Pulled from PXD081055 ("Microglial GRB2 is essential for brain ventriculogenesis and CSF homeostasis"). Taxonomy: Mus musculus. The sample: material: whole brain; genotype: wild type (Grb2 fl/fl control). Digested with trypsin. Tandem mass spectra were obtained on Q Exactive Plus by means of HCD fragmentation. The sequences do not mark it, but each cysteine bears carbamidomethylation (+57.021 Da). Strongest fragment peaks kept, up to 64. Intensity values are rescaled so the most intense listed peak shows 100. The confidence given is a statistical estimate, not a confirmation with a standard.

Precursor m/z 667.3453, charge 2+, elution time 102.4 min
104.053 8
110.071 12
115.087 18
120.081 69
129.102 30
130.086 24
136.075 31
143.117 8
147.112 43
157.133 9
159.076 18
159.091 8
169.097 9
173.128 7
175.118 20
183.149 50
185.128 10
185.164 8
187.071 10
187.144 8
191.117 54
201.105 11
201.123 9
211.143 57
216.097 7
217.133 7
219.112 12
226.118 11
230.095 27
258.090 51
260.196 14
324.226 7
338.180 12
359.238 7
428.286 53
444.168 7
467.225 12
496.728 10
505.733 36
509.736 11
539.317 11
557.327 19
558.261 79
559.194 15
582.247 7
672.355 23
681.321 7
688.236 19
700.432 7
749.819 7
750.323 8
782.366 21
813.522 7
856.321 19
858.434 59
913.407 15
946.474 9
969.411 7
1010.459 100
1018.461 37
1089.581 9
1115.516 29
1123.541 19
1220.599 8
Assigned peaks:
175.118  y(1) +R
338.180  y(2) +Y
467.225  y(3) +E
582.247  y(4) +D
681.321  y(5) +V
782.366  y(6) +T
913.407  y(7) +M
1010.459  y(8) +P
505.733  y(8)²⁺
1123.541  y(9) +L
1220.599  y(10) +P
211.143  b(2) +IP
324.226  b(3) +L
496.728  y(8)-H2O²⁺
183.149  a(2)
104.053  Imm-M
136.075  Imm-Y
Hits: {"IPLPMTVDEYR": "very high, 99%"}
PTMs: none
Explained intensity: 31%
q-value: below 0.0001
Species: Mus musculus
Residues the ladder does not order: none